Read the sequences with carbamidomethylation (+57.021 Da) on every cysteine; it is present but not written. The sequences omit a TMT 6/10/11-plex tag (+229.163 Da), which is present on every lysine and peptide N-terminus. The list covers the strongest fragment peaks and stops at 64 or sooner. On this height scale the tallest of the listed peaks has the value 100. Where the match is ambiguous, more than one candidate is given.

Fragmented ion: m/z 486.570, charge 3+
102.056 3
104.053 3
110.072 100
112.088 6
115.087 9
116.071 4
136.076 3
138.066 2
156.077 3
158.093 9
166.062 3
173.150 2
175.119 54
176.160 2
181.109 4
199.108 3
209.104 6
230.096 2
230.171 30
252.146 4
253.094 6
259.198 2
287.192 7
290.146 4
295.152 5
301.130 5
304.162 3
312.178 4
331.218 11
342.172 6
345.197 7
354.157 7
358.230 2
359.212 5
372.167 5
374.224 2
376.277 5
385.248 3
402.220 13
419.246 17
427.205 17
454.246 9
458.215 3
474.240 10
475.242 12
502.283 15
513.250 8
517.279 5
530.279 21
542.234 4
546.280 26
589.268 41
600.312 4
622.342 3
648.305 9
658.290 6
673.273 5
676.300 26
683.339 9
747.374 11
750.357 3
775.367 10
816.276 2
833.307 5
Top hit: EDDSVHAYHR
Probability correct: 0.90
Other possibilities: -
Modifications: only the fixed ones; Molecular formula: C59[13C]4H93N18[15N]O21; Protein: Endonuclease G, mitochondrial (Endog, O08600); Protein's organism: Mus musculus; Neutral mass: 1456.688 Da; Stretches of unproven order: none
Fragment ions: Imm-E at 102.056, Imm-H at 110.072, Imm-R-NH3 at 112.088, Imm-Y at 136.076, y1-NH3 at 158.093, y1 at 175.119, internal HA-CO at 181.109, internal HA at 209.104, tag ion at 230.171, y2-NH3 at 295.152, internal YH at 301.130, y2 at 312.178, a1 at 331.218, y5²⁺ at 342.172, b1 at 359.212, internal HAY at 372.167, y3-NH3 at 458.215, b2 at 474.240, y3 at 475.242, y4 at 546.280, b3 at 589.268, a4 at 648.305, b4-H2O at 658.290, b4 at 676.300, y5 at 683.339, a5 at 747.374, b5 at 775.367

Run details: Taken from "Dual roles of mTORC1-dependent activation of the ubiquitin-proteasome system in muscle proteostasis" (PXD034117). The sample derives from Mus musculus. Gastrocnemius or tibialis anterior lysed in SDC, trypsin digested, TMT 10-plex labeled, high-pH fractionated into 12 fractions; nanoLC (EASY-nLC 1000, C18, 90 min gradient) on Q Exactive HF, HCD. Sample details: material: skeletal muscle. Proteins were digested with trypsin. Analysis was carried out on Q Exactive HF.